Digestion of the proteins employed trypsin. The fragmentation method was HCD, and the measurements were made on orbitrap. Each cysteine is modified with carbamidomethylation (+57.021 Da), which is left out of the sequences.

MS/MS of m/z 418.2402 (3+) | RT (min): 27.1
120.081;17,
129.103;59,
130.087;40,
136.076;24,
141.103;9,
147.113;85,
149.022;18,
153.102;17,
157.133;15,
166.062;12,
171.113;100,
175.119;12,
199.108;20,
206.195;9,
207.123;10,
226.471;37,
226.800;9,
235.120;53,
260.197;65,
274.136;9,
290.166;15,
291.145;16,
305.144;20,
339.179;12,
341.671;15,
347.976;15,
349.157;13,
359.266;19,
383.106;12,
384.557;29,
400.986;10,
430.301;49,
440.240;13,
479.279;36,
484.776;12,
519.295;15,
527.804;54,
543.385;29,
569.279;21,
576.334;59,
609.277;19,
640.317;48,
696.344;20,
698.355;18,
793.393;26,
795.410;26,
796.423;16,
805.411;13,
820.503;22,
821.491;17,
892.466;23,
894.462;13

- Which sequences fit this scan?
  1) TPPHNYLAVIK - near certain

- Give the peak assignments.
  - 129.103: y1-H2O
- 130.087: y1-NH3
- 136.076: imm(Y)
- 147.113: y1
- 171.113: a2
- 199.108: b2
- 207.123: internal-PH-CO
- 235.120: internal-PH
- 260.197: y2
- 274.136: b5^2+
- 359.266: y3
- 384.557: y10^3+
- 430.301: y4
- 479.279: y8^2+
- 519.295: y9-NH3^2+
- 527.804: y9^2+
- 543.385: y5
- 576.334: y10^2+
- 609.277: internal-PPHNY
- 696.344: internal-PHNYLA
- 805.411: b7-H2O
- 820.503: y7
- 894.462: b8